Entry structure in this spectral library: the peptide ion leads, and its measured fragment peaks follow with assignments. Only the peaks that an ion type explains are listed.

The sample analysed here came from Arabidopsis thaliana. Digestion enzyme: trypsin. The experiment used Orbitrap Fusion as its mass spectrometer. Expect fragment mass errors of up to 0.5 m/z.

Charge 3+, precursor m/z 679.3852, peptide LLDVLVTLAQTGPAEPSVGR
175.12=38.3% [y1],
199.16=61.7% [a2],
227.27=68.7% [b2],
342.25=55.0% [b3],
441.28=41.9% [b4],
515.36=96.4% [y5],
516.32=32.4% [y5 iso1],
661.60=59.2% [b13^2+],
736.54=33.0% [b7-H2O],
754.45=31.8% [b7],
812.37=100.0% [y8],
813.53=41.6% [y8 iso1],
869.60=70.3% [y9],
970.57=40.8% [y10],
971.64=24.4% [y10 iso1],
1066.85=17.6% [b10],
1098.73=34.9% [y11],
1099.58=20.6% [y11 iso1]
Certainty: 99%